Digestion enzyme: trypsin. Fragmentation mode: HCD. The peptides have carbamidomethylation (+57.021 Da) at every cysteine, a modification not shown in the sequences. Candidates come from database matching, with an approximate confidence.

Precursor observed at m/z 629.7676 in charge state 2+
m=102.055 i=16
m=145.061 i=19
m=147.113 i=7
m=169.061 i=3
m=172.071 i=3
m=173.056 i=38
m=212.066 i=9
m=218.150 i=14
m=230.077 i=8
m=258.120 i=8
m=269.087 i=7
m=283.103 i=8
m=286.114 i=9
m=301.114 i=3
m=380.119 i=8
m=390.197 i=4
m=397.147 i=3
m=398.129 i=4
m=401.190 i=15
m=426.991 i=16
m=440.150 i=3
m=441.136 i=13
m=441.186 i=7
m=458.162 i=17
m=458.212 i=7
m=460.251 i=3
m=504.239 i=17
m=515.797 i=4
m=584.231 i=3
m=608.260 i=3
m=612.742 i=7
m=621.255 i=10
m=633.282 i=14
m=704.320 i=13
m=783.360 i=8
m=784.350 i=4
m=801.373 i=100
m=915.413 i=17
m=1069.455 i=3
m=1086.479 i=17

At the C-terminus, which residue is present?
That is lysine (K).

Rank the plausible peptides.
[+43.0058]-EGNNPAENGDAK
Estimated confidence: near certain, 99%

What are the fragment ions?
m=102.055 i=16 immonium E
m=145.061 i=19 a1
m=147.113 i=7 y1
m=169.061 i=3 none
m=172.071 i=3 int GN
m=173.056 i=38 b1
m=212.066 i=9 b2-H2O
m=218.150 i=14 y2
m=230.077 i=8 b2
m=258.120 i=8 none
m=269.087 i=7 none
m=283.103 i=8 int ENG-H2O
m=286.114 i=9 int GNN
m=301.114 i=3 int ENG
m=380.119 i=8 none
m=390.197 i=4 y4
m=397.147 i=3 none
m=398.129 i=4 none
m=401.190 i=15 y8 2+
m=426.991 i=16 none
m=440.150 i=3 b4-H2O
m=441.136 i=13 b4-NH3
m=441.186 i=7 none
m=458.162 i=17 b4
m=458.212 i=7 y9 2+
m=460.251 i=3 none
m=504.239 i=17 y5
m=515.797 i=4 none
m=584.231 i=3 int PAENGD
m=608.260 i=3 none
m=612.742 i=7 none
m=621.255 i=10 parent-NH3 2+
m=633.282 i=14 y6
m=704.320 i=13 y7
m=783.360 i=8 y8-H2O
m=784.350 i=4 y8-NH3
m=801.373 i=100 y8
m=915.413 i=17 y9
m=1069.455 i=3 y11-NH3
m=1086.479 i=17 y11

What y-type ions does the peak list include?
y1, y2, y4, y5, y6, y7, y8, y9 and y11.